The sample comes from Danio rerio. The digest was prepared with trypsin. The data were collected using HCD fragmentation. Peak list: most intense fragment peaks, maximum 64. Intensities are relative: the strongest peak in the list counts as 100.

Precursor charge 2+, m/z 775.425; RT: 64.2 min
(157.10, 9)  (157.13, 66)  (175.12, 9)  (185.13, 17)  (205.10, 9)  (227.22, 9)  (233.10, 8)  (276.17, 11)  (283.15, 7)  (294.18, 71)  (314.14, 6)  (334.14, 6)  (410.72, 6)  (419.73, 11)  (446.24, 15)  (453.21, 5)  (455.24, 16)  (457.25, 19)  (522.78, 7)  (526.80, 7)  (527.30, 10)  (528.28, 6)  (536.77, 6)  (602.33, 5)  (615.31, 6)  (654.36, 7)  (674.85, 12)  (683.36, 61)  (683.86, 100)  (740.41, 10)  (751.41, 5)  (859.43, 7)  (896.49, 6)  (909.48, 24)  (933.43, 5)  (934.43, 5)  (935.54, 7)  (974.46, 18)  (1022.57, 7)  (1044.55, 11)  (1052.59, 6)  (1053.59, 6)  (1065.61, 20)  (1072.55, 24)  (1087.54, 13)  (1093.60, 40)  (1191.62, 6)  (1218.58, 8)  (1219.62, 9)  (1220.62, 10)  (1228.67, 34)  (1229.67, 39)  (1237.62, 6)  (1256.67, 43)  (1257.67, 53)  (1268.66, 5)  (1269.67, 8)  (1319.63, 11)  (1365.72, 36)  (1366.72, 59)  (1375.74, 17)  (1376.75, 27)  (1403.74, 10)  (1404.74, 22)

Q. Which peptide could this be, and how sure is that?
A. ALPTDRPLASAYFK (confidence 0.99)

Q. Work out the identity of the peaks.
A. 157.13 -> a2, 185.13 -> b2, 276.17 -> y2-H2O, 294.18 -> y2, 314.14 -> internal-PTD, 457.25 -> y3, 526.80 -> y9++, 528.28 -> y4, 615.31 -> y5, 654.36 -> b6, 674.85 -> y12-NH3++, 683.36 -> y12++, 683.86 -> y12++ 13C, 751.41 -> b7, 896.49 -> y8, 935.54 -> b9, 1022.57 -> b10, 1052.59 -> y9, 1053.59 -> y9 13C, 1065.61 -> a11, 1093.60 -> b11, 1228.67 -> a12, 1229.67 -> a12 13C, 1256.67 -> b12, 1257.67 -> b12 13C, 1268.66 -> y11, 1365.72 -> y12, 1366.72 -> y12 13C, 1375.74 -> a13, 1376.75 -> a13 13C, 1403.74 -> b13

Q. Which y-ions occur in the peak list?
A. y2, y3, y4, y5, y8, y9, y11 and y12.